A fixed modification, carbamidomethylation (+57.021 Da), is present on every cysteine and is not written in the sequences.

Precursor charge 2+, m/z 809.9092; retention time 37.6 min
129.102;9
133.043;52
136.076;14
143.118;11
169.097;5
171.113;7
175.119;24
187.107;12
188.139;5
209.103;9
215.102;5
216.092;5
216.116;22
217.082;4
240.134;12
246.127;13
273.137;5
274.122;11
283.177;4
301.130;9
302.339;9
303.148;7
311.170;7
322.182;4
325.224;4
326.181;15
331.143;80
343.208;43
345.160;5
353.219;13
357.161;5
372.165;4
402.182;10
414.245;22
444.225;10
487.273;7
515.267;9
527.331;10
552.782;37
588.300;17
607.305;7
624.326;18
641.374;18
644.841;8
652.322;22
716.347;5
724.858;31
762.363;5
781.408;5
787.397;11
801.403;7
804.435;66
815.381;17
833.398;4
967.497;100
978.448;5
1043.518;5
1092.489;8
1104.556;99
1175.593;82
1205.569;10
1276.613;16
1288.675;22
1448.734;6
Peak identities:
y1 +R 175.12
y3 +PA 343.21
y4 +A 414.25
y5 +L 527.33
y6 +N 641.37
y7 +Y 804.44
y8 +Y 967.50
y9 +H 1104.56
y9++ 552.78
y10 +A 1175.59
y10++ 588.30
y11 +I 1288.68
y11++ 644.84
y12++ +C 724.86
b2 +GL 171.11
b3 +C 331.14
b4 +I 444.23
b5 +A 515.27
b6 +H 652.32
b7 +Y 815.38
b8 +Y 978.45
b9 +N 1092.49
b10 +L 1205.57
b11 +A 1276.61
y3-NH3 326.18
y12-NH3++ 716.35
a2 143.12
a3 303.15
a6 624.33
precursor-NH3++ 801.40
internal-AP 169.10
internal-AH 209.10
internal-APA 240.13
internal-LC-CO 246.13
internal-HY-CO 273.14
internal-LC 274.12
internal-HY 301.13
internal-CIA 345.16
internal-LAPA 353.22
internal-AHY 372.17
imm. C(cam) 133.04
imm. Y 136.08
Candidate: GLCIAHYYNLAPAR
Certainty: secure
Runners-up: nothing close
PTMs: only the fixed ones | Explained intensity: 86% | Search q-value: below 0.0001 | Order not fixed by the main ion series: G1-L2, P12-A13

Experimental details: Organism of origin: Giardia duodenalis assemblage B. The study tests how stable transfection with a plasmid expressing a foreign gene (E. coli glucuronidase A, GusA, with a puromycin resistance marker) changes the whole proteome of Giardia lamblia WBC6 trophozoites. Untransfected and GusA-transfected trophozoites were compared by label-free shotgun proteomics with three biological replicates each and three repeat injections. Sample details: strain: WBC6; material: trophozoites; genotype: wild type (untransfected); medium: modified TYI-S-33. The proteins underwent trypsin digestion. Recorded with HCD fragmentation (instrument: Q Exactive HF).